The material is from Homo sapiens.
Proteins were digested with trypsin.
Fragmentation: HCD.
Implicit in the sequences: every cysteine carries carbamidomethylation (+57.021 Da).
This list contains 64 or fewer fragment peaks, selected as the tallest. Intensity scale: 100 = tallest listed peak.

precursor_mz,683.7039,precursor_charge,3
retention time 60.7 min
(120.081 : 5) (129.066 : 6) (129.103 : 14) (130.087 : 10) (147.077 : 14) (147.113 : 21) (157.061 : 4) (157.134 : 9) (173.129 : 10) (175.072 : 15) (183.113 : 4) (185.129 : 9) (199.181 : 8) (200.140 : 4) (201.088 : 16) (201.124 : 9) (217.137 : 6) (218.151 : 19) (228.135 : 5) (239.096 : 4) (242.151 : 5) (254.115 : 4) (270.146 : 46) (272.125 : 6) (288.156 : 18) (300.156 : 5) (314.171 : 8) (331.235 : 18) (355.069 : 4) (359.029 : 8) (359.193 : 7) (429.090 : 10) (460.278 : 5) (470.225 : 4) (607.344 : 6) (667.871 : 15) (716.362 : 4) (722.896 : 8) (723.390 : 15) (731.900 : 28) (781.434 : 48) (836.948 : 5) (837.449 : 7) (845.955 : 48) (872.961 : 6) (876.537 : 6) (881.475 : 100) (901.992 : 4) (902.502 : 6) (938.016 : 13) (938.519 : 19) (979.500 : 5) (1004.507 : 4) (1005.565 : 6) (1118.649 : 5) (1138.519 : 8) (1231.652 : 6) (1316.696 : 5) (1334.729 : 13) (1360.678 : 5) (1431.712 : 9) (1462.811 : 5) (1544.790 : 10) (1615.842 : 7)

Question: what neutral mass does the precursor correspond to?
2048.090 Da, obtained as 3 × (m/z − 1.00728).

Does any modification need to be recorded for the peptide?
None.

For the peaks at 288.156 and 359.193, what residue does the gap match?
The step is 71.037; alanine (A) has residue mass 71.037 and matches it.

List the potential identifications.
SSIAEVQSEIERIFELAK, 99%

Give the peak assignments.
mz,ion
881.475,y15(2+)
781.434,y13(2+)
845.955,y14(2+)
270.146,b3-18
731.900,y12(2+)
147.113,y1
938.519,y16(2+) iso1
218.151,y2
331.235,y3
288.156,b3
201.088,internal AE
723.390,y12-17(2+)
667.871,y11(2+)
175.072,b2
129.103,y1-18
147.077,a2
938.016,y16(2+)
1334.729,y11
130.087,y1-17
185.129,internal IA
201.124,y2-17
157.134,internal IA-28
722.896,y12-18(2+)
314.171,internal IAE
359.193,b4
837.449,y14-17(2+)
872.961,y15-17(2+)
876.537,y7
607.344,y5
460.278,y4
300.156,internal AEV
120.081,imm(F)
228.135,internal VQ
836.948,y14-18(2+)
470.225,b5-18
157.061,b2-18
200.140,y2-18